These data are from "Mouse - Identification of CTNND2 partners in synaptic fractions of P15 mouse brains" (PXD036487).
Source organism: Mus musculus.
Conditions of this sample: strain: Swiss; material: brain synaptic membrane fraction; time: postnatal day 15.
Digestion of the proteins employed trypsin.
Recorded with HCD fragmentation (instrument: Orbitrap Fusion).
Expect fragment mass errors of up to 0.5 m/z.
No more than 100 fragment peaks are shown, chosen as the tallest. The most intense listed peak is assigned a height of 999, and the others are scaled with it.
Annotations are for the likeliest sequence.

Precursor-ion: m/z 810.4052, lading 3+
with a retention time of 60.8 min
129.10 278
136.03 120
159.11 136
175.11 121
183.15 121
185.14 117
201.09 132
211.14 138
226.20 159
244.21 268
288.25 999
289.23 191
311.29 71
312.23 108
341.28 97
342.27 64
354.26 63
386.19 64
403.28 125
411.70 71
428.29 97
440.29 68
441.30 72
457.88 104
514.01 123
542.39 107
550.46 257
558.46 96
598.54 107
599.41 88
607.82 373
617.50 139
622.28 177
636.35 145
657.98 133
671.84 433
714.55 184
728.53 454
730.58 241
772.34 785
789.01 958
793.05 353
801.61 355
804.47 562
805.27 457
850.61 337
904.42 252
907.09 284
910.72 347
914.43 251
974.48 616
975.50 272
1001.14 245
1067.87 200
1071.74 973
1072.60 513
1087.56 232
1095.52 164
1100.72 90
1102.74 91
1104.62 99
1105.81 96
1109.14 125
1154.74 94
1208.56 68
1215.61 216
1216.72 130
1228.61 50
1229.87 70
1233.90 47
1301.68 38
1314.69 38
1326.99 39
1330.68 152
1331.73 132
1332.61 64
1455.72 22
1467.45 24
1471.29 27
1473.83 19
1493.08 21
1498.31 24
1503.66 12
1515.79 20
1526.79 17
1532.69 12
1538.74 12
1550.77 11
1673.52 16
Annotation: Imm-Y = 136.03, y1 = 175.11, y2 = 288.25, b3 = 386.19, y3 = 403.28, b7 2+ = 457.88, b9 2+ = 550.46, b10 2+ = 607.82, y5 = 617.50, b5 = 622.28, b11 2+ or y17 3+ = 636.35, b12 2+ = 671.84, b13 2+ = 728.53, y6 = 730.58, y20 3+ = 772.34, b14 2+ = 793.05, p-H2O 3+ = 804.47, b15 2+ = 850.61, y16 2+ = 904.42, b16 2+ = 907.09, b7 = 914.43, y8 = 974.48, y8 M+1 = 975.50, b19 2+ = 1071.74, y9 = 1087.56, y19 2+ = 1100.72, y11 = 1215.61, y11 M+1 = 1216.72, y12 = 1330.68, y12 M+1 = 1331.73, b13 = 1455.72, y14 = 1515.79
Sequence: DNRHVYEGKDGAIEDIITDLR 99%
Mods: none
Monoisotopic mass: 2428.1983 Da
Share of listed intensity explained: 56%
Backbone bonds with an ion: 15 of 20
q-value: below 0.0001
Protein match: Isoform 3 of Formin-like protein 2 (Fmnl2, A2APV2-3)
Observed mass: 2428.194 Da
Order not fixed by the main ion series: H4-V5, Y6-E7, G8-K9, G11-A12, I17-T18